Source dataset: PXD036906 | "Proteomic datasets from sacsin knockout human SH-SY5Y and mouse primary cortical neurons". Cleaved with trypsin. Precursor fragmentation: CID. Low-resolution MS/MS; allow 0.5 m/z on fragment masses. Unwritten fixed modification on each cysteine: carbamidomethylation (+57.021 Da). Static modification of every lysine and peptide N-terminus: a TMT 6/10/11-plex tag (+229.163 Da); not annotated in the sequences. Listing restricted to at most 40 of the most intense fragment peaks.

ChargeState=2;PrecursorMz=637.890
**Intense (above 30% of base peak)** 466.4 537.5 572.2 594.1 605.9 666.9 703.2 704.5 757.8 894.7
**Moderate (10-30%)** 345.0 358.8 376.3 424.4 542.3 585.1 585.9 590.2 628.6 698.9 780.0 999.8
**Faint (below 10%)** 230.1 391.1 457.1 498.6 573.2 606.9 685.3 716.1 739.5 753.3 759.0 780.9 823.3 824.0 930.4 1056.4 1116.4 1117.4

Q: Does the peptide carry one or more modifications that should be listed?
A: No reportable modification.

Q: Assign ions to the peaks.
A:
mz,ion
376.3,y1
572.2,y3
930.4,y7
345.0,b1
590.2,b4
703.2,b5
739.5,y5-NH3
628.6,precursor-H2O++
573.2,y3 isotope

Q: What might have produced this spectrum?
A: DSSALPVK (high) / TSDGIPVK (very low)
The fragments do not clearly separate these candidates.